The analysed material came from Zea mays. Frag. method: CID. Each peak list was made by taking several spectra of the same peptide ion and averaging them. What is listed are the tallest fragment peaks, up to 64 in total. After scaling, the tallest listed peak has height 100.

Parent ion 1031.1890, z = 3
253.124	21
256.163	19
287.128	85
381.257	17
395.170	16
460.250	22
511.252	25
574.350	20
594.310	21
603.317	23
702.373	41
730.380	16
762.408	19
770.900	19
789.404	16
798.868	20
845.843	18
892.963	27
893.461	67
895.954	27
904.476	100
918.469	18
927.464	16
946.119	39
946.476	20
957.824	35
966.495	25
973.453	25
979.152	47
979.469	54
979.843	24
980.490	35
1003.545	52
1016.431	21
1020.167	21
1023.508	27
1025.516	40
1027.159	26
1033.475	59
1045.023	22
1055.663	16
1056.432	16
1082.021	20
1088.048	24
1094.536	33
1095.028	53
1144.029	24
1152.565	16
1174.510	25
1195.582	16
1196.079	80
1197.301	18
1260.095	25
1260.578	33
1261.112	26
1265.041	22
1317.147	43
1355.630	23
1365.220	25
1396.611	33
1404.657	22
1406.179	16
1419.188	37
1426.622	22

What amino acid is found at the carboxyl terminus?
Histidine, symbol H.

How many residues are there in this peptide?
Peptide length = 28 residues.

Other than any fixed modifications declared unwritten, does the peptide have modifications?
Modifications to report: none.

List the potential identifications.
1) GVVGFLESQENFPFTHEGIVPDIVINPH, 99%

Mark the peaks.
253.124 = y2, 256.163 = b3, 460.250 = b5, 702.373 = b7, 770.900 = y14++, 789.404 = b8, 892.963 = y16++, 904.476 = y8, 946.119 = y25+++, 966.495 = y17++, 979.152 = y26+++, 1003.545 = y9, 1023.508 = y18++, 1025.516 = prec-NH3+++, 1088.048 = y19++, 1094.536 = b20++, 1095.028 = b20++ isotope, 1195.582 = y21++, 1260.095 = y22++, 1260.578 = y22++ isotope, 1404.657 = b13